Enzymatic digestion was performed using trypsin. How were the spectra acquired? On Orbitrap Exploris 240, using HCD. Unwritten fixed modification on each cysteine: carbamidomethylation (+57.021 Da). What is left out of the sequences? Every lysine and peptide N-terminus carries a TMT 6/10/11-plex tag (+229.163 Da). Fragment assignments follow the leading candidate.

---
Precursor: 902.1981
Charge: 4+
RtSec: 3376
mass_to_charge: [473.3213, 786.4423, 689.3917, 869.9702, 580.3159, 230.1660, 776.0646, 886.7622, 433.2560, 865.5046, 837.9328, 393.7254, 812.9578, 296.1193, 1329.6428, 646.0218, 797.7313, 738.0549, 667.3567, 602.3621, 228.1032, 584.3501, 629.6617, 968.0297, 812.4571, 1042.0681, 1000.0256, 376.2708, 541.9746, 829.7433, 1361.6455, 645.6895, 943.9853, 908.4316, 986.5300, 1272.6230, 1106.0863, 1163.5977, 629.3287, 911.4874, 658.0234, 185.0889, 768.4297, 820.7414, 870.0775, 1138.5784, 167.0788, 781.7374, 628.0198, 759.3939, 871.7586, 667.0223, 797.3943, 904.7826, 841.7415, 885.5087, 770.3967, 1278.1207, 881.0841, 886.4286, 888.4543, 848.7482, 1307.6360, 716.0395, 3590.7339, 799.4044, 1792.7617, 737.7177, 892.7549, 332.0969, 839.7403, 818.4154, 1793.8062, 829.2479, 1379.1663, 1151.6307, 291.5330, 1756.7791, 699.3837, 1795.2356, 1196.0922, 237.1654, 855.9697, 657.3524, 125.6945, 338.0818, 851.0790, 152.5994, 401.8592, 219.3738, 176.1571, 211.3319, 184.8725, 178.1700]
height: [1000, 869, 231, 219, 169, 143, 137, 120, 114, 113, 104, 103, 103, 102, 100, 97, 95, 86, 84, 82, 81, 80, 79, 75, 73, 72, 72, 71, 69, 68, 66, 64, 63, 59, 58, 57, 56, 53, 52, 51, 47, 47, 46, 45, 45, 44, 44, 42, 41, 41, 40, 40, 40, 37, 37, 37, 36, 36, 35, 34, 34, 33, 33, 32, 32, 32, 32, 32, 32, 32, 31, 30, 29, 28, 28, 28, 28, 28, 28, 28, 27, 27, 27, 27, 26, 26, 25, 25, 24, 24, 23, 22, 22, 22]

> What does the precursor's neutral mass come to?
The value is 3604.763 Da, the product of (m/z − 1.00728) and 4.

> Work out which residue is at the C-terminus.
Lysine (K)

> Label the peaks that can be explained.
376.2708  y(1)
473.3213  y(2)
237.1654  y(2)^2
602.3621  y(3)
689.3917  y(4)
786.4423  y(5)
393.7254  y(5)^2
885.5087  y(6)
865.5046  b(3)
433.2560  b(3)^2
1151.6307  b(6)
812.4571  b(8)^2
541.9746  b(8)^3
869.9702  b(9)^2
580.3159  b(9)^3
629.3287  b(10)^3
1000.0256  b(11)^2
667.0223  b(11)^3
716.0395  b(12)^3
797.3943  b(14)^3
584.3501  y(3)-18
768.4297  y(5)-18
167.0788  internal PS-18
185.0889  internal PS
332.0969  internal CGN
230.1660  tag ion
629.6617  b(10)^3+i
667.3567  b(11)^3+i
797.7313  b(14)^3+i
812.9578  b(8)^2+i

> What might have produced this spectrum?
{"YKDSAQKDDM(ox)IFEDCGNVPSEPK": "99%"}

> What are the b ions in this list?
b3, b6, b8, b9, b10, b11, b12 and b14.

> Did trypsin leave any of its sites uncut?
Missed sites: 2, after K2 and K7.

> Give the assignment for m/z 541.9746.
m/z 541.9746: b(8)^3, the first 8 residues (YKDSAQKD), charge 3+.